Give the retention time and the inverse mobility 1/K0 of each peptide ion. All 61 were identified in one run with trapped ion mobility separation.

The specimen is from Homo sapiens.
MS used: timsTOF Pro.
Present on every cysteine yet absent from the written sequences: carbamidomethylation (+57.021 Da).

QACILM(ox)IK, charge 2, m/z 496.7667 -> 1/K0 0.864, RT 43.6 min
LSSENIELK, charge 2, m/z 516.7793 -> 1/K0 0.860, RT 35.6 min
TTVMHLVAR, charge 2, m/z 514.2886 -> 1/K0 0.881, RT 31.8 min
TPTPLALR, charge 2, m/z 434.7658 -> 1/K0 0.805, RT 40.5 min
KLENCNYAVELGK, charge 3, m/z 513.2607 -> 1/K0 0.844, RT 37.1 min
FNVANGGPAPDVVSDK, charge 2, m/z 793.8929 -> 1/K0 1.023, RT 48.0 min
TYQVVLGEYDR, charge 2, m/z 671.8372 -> 1/K0 0.975, RT 50.8 min
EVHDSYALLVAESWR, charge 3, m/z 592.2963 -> 1/K0 0.896, RT 69.9 min
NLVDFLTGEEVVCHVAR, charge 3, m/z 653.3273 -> 1/K0 0.928, RT 82.3 min
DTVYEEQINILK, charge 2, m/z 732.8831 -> 1/K0 1.033, RT 64.7 min
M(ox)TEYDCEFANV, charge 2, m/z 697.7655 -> 1/K0 0.971, RT 57.2 min
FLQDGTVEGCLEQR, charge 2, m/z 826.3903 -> 1/K0 1.055, RT 51.4 min
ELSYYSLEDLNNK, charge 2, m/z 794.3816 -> 1/K0 1.050, RT 62.2 min
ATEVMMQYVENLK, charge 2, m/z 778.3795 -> 1/K0 1.065, RT 69.1 min
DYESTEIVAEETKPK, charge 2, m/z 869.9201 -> 1/K0 1.184, RT 40.8 min
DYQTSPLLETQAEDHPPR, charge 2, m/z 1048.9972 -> 1/K0 1.286, RT 47.9 min
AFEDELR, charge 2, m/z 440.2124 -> 1/K0 0.814, RT 36.3 min
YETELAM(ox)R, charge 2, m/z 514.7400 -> 1/K0 0.876, RT 26.2 min
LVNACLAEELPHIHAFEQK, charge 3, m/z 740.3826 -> 1/K0 1.001, RT 66.0 min
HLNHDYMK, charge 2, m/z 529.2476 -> 1/K0 0.879, RT 2.5 min
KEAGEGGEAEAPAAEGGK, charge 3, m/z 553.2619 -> 1/K0 0.843, RT 16.1 min
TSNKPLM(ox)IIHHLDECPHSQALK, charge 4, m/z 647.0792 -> 1/K0 0.913, RT 39.6 min
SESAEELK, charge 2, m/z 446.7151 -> 1/K0 0.789, RT 13.1 min
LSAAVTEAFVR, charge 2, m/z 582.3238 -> 1/K0 0.906, RT 54.6 min
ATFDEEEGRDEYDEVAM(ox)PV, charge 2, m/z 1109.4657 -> 1/K0 1.194, RT 56.5 min
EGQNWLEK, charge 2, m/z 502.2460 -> 1/K0 0.864, RT 33.5 min
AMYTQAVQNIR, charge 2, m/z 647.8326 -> 1/K0 0.973, RT 42.7 min
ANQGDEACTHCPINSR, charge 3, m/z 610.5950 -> 1/K0 0.847, RT 20.4 min
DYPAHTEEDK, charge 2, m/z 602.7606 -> 1/K0 0.901, RT 13.8 min
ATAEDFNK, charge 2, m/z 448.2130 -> 1/K0 0.794, RT 16.0 min
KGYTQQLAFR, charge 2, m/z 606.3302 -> 1/K0 0.928, RT 32.5 min
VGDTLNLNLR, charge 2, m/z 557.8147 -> 1/K0 0.897, RT 52.7 min
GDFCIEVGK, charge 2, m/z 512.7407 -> 1/K0 0.846, RT 45.9 min
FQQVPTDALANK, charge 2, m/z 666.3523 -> 1/K0 0.964, RT 43.2 min
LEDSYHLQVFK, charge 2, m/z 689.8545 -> 1/K0 1.015, RT 50.0 min
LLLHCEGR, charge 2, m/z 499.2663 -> 1/K0 0.863, RT 23.4 min
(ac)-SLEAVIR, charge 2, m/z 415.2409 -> 1/K0 0.791, RT 48.5 min
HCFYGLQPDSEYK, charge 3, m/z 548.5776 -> 1/K0 0.889, RT 42.6 min
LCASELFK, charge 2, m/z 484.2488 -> 1/K0 0.871, RT 50.4 min
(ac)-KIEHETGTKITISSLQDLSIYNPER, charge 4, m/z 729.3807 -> 1/K0 0.977, RT 79.3 min
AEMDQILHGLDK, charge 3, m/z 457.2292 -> 1/K0 0.781, RT 57.0 min
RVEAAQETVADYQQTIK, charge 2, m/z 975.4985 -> 1/K0 1.160, RT 41.0 min
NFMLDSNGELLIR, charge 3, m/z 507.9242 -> 1/K0 0.777, RT 56.4 min
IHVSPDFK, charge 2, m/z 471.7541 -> 1/K0 0.853, RT 31.2 min
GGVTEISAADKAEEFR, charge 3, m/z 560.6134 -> 1/K0 0.834, RT 43.3 min
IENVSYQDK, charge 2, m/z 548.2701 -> 1/K0 0.876, RT 24.3 min
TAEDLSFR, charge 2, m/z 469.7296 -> 1/K0 0.808, RT 35.9 min
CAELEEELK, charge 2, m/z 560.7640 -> 1/K0 0.937, RT 37.4 min
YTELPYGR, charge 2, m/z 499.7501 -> 1/K0 0.851, RT 36.0 min
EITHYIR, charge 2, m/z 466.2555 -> 1/K0 0.849, RT 24.0 min
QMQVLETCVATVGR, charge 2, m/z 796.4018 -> 1/K0 1.058, RT 55.0 min
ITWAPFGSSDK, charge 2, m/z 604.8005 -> 1/K0 0.914, RT 58.9 min
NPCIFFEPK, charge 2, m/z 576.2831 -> 1/K0 0.926, RT 56.2 min
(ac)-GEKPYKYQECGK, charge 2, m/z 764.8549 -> 1/K0 1.010, RT 52.6 min
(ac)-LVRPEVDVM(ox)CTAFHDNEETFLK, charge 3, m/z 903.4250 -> 1/K0 1.099, RT 78.4 min
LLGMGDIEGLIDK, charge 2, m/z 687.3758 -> 1/K0 0.986, RT 87.1 min
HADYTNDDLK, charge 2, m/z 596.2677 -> 1/K0 0.921, RT 18.7 min
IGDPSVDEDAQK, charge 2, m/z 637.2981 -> 1/K0 0.919, RT 27.3 min
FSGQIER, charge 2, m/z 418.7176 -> 1/K0 0.781, RT 22.0 min
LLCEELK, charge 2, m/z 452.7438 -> 1/K0 0.839, RT 34.9 min
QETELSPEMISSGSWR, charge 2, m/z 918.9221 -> 1/K0 1.099, RT 64.8 min